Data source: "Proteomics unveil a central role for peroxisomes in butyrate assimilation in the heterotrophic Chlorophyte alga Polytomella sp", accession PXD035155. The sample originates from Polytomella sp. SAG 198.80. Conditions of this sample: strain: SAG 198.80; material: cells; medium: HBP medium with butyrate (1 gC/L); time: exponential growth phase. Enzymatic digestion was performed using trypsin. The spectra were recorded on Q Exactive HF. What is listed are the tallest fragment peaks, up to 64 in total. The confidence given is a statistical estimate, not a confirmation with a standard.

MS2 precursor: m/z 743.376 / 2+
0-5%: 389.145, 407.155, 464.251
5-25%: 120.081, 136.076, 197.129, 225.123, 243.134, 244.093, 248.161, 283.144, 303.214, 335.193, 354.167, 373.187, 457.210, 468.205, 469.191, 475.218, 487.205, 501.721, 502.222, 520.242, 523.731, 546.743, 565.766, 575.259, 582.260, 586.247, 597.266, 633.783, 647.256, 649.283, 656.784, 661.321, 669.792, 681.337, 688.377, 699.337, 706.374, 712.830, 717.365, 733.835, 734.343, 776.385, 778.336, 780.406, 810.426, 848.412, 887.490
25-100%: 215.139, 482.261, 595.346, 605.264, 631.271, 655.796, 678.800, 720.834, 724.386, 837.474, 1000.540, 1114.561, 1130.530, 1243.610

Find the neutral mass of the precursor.
Taking the proton mass 1.00728 off the m/z and then multiplying by 2 gives 1484.737 Da.

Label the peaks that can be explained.
724.386 → y6+
837.474 → y7+
1000.540 → y8+
595.346 → y5+
482.261 → y4+
1243.610 → y10+
215.139 → a2+
631.271 → b5-H2O+
335.193 → y3+
706.374 → y6-H2O+
243.134 → b2+
225.123 → b2-H2O+
120.081 → imm. F
468.205 → b4-H2O+
136.076 → imm. Y
520.242 → internal-LENY
649.283 → b5+
244.093 → internal-EN
354.167 → b3-H2O+
248.161 → y2+
469.191 → b4-NH3+
464.251 → y4-H2O+
407.155 → internal-ENY
389.145 → internal-ENY-H2O

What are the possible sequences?
1. ELENYIELFSTK (prob. 99%)

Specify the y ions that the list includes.
y2, y3, y4, y5, y6, y7, y8 and y10.

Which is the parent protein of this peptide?
Uncharacterized protein (PPAR00522_LOCUS17100, A0A7S0YMV7, Polytomella parva), residues 163 to 174.